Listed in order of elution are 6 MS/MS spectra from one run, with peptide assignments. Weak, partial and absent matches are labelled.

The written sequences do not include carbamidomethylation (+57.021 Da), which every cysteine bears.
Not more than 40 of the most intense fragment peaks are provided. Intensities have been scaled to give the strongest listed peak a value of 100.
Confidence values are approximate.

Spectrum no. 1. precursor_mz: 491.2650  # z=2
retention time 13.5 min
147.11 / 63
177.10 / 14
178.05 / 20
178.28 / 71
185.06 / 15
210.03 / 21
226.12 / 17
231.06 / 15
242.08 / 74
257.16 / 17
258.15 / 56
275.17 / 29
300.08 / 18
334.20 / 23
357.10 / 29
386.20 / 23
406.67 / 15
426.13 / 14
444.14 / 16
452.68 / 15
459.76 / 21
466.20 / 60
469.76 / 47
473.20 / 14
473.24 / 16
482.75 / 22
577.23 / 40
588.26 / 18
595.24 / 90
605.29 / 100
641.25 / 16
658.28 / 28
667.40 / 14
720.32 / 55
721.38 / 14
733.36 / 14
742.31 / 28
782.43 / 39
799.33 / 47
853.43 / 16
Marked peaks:
ion	m/z
y(1) +K	147.11
y(5)	667.40
y(5)²⁺	334.20
y(6) +D	782.43
b(6)	721.38
prec-NH3²⁺	482.75
Interpretation: (carb)-GVDIRHNK, unlikely, 30%; alternatively none of these, likely, 70%

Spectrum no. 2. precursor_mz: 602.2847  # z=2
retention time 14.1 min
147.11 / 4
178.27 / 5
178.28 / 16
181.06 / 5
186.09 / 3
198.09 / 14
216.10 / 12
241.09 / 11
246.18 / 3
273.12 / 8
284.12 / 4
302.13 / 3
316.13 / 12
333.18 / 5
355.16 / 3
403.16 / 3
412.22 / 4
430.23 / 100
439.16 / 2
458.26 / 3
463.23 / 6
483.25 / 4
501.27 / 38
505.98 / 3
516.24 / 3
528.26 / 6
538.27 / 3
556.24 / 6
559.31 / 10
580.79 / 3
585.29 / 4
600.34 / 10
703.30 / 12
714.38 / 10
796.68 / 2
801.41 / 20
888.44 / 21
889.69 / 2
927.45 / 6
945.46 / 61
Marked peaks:
ion	m/z
y(1) +K	147.11
y(3) +GE	333.18
y(4) +P	430.23
y(5) +A	501.27
y(6) +V	600.34
y(7) +N	714.38
y(8) +S	801.41
y(9) +S	888.44
y(10) +G	945.46
b(3) +(carb)-SQG	316.13
b(4) +S	403.16
b(7) +SNV	703.30
y(4)-H2O	412.22
y(5)-H2O	483.25
y(10)-H2O	927.45
y(11)-H2O²⁺	528.26
b(2)-H2O	241.09
int. QG	186.09
int. QGS	273.12
int. PGE	284.12
int. APGE	355.16
Interpretation: (carb)-SQGSSNVAPGEK, probable, 90%
PTMs: carbamylation on the N-terminus
Error: +1.7 ppm
Bond coverage: 9 of 11
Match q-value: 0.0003

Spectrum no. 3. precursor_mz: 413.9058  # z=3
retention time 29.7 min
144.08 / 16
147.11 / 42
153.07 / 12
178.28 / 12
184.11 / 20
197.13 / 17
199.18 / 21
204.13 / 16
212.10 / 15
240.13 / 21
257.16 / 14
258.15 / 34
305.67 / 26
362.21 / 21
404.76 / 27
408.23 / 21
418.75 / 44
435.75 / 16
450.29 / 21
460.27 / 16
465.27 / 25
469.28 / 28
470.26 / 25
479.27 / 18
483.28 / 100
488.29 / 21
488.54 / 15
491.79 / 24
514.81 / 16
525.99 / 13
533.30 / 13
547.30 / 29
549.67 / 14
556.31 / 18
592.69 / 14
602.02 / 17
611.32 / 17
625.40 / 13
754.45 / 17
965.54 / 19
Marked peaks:
ion	m/z
y(1) +K	147.11
y(7)²⁺	450.29
y(8)²⁺ +E	514.81
b(2) +QT(-h2o)	212.10
b(5)²⁺ +ELR	305.67
b(6)²⁺ +L	362.21
b(7)²⁺ +L	418.75
b(8) +E	965.54
b(8)²⁺	483.28
b(9)²⁺ +Q	547.30
y(2)-H2O	257.16
y(2)-NH3	258.15
a(2)	184.11
prec-NH3³⁺	408.23
Interpretation: QT(-h2o)ELRLLEQK, likely, 75%; alternatively QTE(-h2o)LRLLEQK, unlikely, 10%; alternatively none of these, unlikely, 15%

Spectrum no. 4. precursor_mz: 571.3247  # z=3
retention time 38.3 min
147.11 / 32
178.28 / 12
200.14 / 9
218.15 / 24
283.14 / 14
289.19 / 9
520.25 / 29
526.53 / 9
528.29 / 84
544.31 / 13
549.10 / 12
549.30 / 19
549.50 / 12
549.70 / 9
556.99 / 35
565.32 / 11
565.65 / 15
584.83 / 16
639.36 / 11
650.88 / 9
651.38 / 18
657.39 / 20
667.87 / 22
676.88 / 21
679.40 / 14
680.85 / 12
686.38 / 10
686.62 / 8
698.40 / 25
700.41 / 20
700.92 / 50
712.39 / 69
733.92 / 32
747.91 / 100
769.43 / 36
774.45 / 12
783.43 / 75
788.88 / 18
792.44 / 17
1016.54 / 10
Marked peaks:
ion	m/z
y(1) +K	147.11
y(2) +A	218.15
y(3) +A	289.19
y(6) +PSA	544.31
y(7) +L	657.39
y(10) +PFD	1016.54
y(11)²⁺ +I	565.32
b(8)²⁺	528.29
b(9)²⁺ +L	584.83
b(11)²⁺ +PS	676.88
b(12)²⁺ +A	712.39
b(13)²⁺ +A	747.91
b(14)²⁺ +A	783.43
y(2)-H2O	200.14
y(13)-H2O²⁺	698.40
b(5)-NH3	679.40
b(11)-H2O²⁺	667.87
prec-NH3³⁺	565.65
Interpretation: (carb)-VRQRIPFDLPSAAAK, possible, 60%; alternatively none of these, possible, 40%

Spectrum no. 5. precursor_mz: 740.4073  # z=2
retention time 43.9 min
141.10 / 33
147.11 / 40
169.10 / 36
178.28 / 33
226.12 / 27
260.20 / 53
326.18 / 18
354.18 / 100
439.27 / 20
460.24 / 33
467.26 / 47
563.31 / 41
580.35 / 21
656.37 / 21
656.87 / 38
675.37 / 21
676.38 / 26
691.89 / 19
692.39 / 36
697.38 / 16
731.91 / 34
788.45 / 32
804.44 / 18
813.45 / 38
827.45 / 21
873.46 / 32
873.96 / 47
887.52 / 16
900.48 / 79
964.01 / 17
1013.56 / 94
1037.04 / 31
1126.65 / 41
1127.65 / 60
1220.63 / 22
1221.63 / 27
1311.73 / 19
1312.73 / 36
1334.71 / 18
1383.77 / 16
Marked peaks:
ion	m/z
y(1) +K	147.11
y(2) +L	260.20
y(5) +SSE	563.31
y(6) +L	676.38
y(7) +H	813.45
y(8) +S	900.48
y(9) +L	1013.56
y(10) +I	1126.65
y(12) +GQ	1311.73
y(12)²⁺	656.37
y(13)²⁺ +A	691.89
b(2) +PA	169.10
b(3) +G	226.12
b(4) +Q	354.18
b(5) +I	467.26
b(6) +L	580.35
b(8) +SH	804.44
b(12)	1220.63
a(2)	141.10
a(4)	326.18
a(5)	439.27
b(12) iso1	1221.63
Interpretation: PAGQILSHLSSELK, probable, 90%
PTMs: none
Error: -6.2 ppm
Bond coverage: 11 of 13
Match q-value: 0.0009
Specificity: one end was not made by the enzyme

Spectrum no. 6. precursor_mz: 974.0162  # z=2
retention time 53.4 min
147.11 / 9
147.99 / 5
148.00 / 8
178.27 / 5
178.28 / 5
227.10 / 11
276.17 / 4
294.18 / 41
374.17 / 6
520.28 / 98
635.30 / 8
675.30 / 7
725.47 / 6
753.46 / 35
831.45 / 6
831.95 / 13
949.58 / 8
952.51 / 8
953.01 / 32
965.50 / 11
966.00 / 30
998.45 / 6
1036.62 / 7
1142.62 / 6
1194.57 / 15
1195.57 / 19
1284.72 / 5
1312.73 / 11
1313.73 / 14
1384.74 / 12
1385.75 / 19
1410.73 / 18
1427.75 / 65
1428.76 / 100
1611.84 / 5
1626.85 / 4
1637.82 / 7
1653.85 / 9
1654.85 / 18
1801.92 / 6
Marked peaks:
ion	m/z
y(1) +K	147.11
y(2) +F	294.18
y(4) +PE	520.28
y(5) +D	635.30
y(8) +SFE	998.45
y(10) +PV	1194.57
y(14)²⁺	831.45
b(6)	753.46
b(8) +PV	949.58
b(9) +S	1036.62
b(11) +FE	1312.73
b(12) +D	1427.75
b(14) +PE	1653.85
y(2)-H2O	276.17
b(12)-NH3	1410.73
a(6)	725.47
prec-NH3²⁺	965.50
int. PE	227.10
int. PEF	374.17
int. PVSFED	675.30
y(10) iso1	1195.57
b(11) iso1	1313.73
b(12) iso1	1428.76
b(14) iso1	1654.85
Interpretation: (carb)-LEVRLVPVSFEDPEFK, likely, 75%; alternatively none of these, unlikely, 25%

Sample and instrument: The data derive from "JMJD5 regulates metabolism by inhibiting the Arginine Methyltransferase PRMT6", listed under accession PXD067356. The study covers Homo sapiens and Mus musculus. The protease used was trypsin. Fragment spectra were generated by HCD and measured on Orbitrap Fusion Lumos.